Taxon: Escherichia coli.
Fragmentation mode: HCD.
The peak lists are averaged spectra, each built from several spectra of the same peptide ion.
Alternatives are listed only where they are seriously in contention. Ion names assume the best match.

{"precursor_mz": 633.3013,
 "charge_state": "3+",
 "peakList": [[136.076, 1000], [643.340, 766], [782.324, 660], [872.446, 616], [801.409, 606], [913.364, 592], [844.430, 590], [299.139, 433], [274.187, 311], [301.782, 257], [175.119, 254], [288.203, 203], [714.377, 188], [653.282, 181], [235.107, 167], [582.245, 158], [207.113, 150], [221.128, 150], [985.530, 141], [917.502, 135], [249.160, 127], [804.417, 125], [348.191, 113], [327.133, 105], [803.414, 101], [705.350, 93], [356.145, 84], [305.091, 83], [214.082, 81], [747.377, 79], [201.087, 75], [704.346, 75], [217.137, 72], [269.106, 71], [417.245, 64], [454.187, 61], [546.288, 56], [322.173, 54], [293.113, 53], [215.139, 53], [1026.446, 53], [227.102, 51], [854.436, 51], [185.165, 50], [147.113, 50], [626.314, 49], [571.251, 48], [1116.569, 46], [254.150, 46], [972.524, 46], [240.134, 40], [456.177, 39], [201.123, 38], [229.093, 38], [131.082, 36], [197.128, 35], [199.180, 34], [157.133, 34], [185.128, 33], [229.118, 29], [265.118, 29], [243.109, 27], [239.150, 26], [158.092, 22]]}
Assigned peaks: y1 (175.119) | y2 (288.203) | y3 (417.245) | y4 (546.288) | y5 (643.340) | y5++ (322.173) | y6 (714.377) | y7 (801.409) | y8 (872.446) | y9 (985.530) | y10 (1116.569) | b2 (269.106) | b5 (454.187) | b6 (582.245) | b7 (653.282) | b8 (782.324) | b9 (913.364) | b10 (1026.446) | y1-NH3 (158.092) | y5-NH3 (626.314) | y8-H2O (854.436) | internal-IA-CO (157.133) | internal-IA (185.128) | internal-AE (201.087) | internal-PE (227.102) | internal-PEE (356.145)
Assignment: MHGGAQAEMIASAPEEIR - 0.99
Mods: none | Chemical formula: C78H128N24O27S2 | Theoretical neutral mass: 1896.8822 Da | Explained intensity: 51% | Protein: DNA helicase IV (helD, P15038) | Location: 365-382 | Protein's organism: Escherichia coli | Residues the ladder does not order: M1-H2, G3-A5